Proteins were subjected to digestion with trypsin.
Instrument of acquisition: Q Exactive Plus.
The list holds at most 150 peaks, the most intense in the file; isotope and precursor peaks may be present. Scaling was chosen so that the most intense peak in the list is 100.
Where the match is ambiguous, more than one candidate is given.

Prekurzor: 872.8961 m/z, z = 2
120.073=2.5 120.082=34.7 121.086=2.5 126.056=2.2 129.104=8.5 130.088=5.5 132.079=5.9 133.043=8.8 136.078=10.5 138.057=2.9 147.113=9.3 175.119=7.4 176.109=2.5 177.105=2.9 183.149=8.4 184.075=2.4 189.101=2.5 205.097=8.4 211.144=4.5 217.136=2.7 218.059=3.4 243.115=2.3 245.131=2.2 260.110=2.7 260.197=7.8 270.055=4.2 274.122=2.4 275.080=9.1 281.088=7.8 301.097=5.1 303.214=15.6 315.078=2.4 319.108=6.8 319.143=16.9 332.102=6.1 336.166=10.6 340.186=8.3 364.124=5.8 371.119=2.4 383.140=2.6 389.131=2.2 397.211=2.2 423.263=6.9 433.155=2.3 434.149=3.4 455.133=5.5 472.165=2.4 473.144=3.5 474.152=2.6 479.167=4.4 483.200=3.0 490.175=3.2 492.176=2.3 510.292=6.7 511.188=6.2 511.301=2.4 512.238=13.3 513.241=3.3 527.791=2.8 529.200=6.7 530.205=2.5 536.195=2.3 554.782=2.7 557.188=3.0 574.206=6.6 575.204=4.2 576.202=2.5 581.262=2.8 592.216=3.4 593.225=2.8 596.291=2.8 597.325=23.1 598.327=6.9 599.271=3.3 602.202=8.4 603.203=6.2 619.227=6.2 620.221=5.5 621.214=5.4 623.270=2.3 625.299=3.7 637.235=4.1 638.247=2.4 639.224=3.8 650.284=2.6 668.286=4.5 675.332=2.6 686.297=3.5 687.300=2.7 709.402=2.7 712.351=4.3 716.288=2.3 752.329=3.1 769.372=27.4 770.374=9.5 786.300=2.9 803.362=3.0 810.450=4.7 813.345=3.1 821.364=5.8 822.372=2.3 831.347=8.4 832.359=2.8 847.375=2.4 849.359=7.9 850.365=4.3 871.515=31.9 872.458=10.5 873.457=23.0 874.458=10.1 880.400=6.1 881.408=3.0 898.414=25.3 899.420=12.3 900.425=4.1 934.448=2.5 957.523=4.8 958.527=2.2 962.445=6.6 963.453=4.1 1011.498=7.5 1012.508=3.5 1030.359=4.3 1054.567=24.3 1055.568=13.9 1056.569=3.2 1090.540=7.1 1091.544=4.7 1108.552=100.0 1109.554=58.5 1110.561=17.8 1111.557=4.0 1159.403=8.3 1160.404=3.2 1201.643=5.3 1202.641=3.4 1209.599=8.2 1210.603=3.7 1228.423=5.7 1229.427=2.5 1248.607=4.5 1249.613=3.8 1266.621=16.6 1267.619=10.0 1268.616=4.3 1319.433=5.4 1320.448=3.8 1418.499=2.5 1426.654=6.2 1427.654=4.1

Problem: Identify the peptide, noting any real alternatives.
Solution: FGNC[Carbamidomethyl]GTPIEGDSSYIK
P(correct): 0.99

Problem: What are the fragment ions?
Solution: y1 +K = 147.113, y2 +I = 260.197, y3 +Y = 423.263, y4 +S = 510.292, y5 +S = 597.325, y6 +D = 712.351, y7 +G = 769.372, y8 +E = 898.414, y9 +I = 1011.498, y10 +P = 1108.552, y10^2 = 554.782, y11 +T = 1209.599, y12 +G = 1266.621, y13 +C[Carbamidomethyl] = 1426.654, b2 +FG = 205.097, b3 +N = 319.143, b4 +C[Carbamidomethyl] = 479.167, b5 +G = 536.195, b6 +T = 637.235, b8 +PI = 847.375, y1-18 = 129.104, y1-17 = 130.088, y8-18 = 880.400, y10-18 = 1090.540, y12-18 = 1248.607, y12-17^2 = 625.299, b6-18 = 619.227, b7-18 = 716.288, a2 = 177.105, int PI-28 = 183.149, int PI = 211.144, int C[Carbamidomethyl]G = 218.059, int NC[Carbamidomethyl] = 275.080, int C[Carbamidomethyl]GT-18 = 301.097, int C[Carbamidomethyl]GT = 319.108, int GNC[Carbamidomethyl] = 332.102, int PIE = 340.186, int EGDS = 389.131, int PIEG = 397.211, int PIEGD = 512.238, int PIEGDS = 599.271, imm F = 120.082, imm C(cam) = 133.043, imm Y = 136.078, imm F isotope = 121.086, int PIEGD isotope = 513.241, y5 isotope = 598.327, y7 isotope = 770.374, y8-18 isotope = 881.408, y8 isotope = 899.420, y8 2nd isotope = 900.425, y9 isotope = 1012.508, y10-18 isotope = 1091.544, y10 isotope = 1109.554, y10 2nd isotope = 1110.561, y10 3rd isotope = 1111.557, y11 isotope = 1210.603, y12-18 isotope = 1249.613, y12 isotope = 1267.619, y12 2nd isotope = 1268.616, y13 isotope = 1427.654
Apparently also in the isolation window: SSEESHEDEEC[Carbamidomethyl]VFPFTYKDKR, charge 3, m/z 873.71; its peaks: y1 = 175.119, y2 = 303.214, b4 = 433.155, y5 = 709.402, y6 = 810.450, b9 = 1030.359, y8 = 1054.567, b10 = 1159.403, y9 = 1201.643, b11 = 1319.433, b12 = 1418.499